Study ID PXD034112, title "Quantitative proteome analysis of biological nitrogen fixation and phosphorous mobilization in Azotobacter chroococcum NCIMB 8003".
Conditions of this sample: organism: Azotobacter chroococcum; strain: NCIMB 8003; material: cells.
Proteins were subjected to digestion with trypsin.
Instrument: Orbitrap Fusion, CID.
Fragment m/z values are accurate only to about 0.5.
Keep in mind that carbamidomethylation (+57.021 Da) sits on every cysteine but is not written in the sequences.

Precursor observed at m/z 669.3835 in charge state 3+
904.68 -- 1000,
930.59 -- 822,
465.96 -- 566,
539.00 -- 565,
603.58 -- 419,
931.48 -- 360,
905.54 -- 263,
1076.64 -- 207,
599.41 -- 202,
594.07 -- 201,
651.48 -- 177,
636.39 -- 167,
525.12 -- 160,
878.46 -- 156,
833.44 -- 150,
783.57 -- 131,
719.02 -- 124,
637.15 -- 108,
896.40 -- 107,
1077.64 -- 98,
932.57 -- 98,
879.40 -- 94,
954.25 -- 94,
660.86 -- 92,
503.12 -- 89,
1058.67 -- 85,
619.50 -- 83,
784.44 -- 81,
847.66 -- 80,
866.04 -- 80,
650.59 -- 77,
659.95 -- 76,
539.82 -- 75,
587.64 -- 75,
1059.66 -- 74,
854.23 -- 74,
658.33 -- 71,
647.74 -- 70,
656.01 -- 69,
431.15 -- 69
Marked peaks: 465.96 -> y8^2+, 539.00 -> b10^2+, 587.64 -> b11^2+, 594.07 -> y11^2+, 599.41 -> y5, 603.58 -> y16^3+, 659.95 -> b12-H2O^2+, 719.02 -> y13^2+, 783.57 -> y14^2+, 833.44 -> y7, 847.66 -> y15^2+, 866.04 -> b16^2+, 904.68 -> y16^2+, 930.59 -> y8, 931.48 -> y8 13C, 954.25 -> y17^2+, 1058.67 -> y10, 1076.64 -> b10, 1077.64 -> b10 13C
Candidates, best first:
1) VVNQELHKGAPYAPLLEK [almost certain, 99%]
Elemental formula: C92H148N24O26 | Calculated mass: 2005.0997 Da | Error: +14.4 ppm | Backbone bonds with an ion: 11 of 17 | Order not fixed by the main ion series: L6-H7, G9-A10, Y12-A13, P14-L16, E17-K18